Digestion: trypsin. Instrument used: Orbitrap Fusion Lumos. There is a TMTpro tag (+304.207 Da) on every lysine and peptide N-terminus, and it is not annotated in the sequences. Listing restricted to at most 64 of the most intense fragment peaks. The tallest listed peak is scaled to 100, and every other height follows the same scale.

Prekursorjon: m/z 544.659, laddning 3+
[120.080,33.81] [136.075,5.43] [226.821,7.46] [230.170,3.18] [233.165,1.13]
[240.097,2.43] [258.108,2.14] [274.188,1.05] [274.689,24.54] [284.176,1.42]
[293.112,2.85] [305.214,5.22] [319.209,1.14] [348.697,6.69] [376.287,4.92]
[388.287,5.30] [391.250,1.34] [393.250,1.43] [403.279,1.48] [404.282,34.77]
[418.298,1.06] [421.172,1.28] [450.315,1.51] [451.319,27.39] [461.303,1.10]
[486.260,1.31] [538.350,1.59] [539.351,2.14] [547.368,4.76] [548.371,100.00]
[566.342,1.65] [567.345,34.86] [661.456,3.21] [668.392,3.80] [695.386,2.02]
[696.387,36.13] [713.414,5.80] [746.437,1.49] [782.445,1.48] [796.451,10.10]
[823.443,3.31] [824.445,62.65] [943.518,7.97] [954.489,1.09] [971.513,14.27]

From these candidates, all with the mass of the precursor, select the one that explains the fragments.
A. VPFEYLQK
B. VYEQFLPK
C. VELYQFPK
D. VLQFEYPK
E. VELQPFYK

B (VYEQFLPK).

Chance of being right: 99%
Marked peaks:
120.080,Imm-F
136.075,Imm-Y
240.097,internal EQ-H2O
258.108,internal EQ
274.689,y2++
293.112,internal YE
305.214,cleaved tag
376.287,a1
404.282,b1
421.172,internal YEQ
451.319,y1
539.351,a2
548.371,y2
567.345,b2
661.456,y3
668.392,a3
696.387,b3
796.451,a4
824.445,b4
943.518,a5
954.489,b5-NH3
971.513,b5